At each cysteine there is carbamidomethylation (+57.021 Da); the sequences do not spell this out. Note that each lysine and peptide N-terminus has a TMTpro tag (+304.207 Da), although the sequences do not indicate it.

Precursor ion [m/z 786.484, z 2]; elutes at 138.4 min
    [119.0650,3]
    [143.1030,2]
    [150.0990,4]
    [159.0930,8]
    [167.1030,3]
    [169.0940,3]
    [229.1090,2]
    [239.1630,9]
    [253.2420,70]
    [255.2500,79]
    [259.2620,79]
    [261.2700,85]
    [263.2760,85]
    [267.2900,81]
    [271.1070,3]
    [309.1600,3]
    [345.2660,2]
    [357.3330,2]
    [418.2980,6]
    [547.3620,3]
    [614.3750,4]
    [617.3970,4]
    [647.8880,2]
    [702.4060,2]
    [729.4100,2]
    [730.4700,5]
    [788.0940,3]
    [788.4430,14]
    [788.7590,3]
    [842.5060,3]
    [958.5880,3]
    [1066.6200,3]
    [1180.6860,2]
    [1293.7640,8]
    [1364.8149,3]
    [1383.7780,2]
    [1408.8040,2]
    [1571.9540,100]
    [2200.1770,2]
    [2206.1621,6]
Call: IQALLDKY
Reliability: 0.75
Also possible: something else - 0.25
Precursor neutral mass: 1570.953 Da
Peak labels: 614.3750: y2; 729.4100: y3; 842.5060: y4; 418.2980: b1; 617.3970: b3; 730.4700: b4; 958.5880: b6; 1571.9540: p

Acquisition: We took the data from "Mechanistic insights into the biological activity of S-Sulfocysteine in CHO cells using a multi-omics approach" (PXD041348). Species of origin: Cricetulus griseus. The sample: run type: fraction series; strain: CHO-K1 GS; material: cells; extract: tryptic peptides, high pH reversed-phase fraction; fraction: fraction 4. For digestion, trypsin was used. Spectra from timsTOF Pro.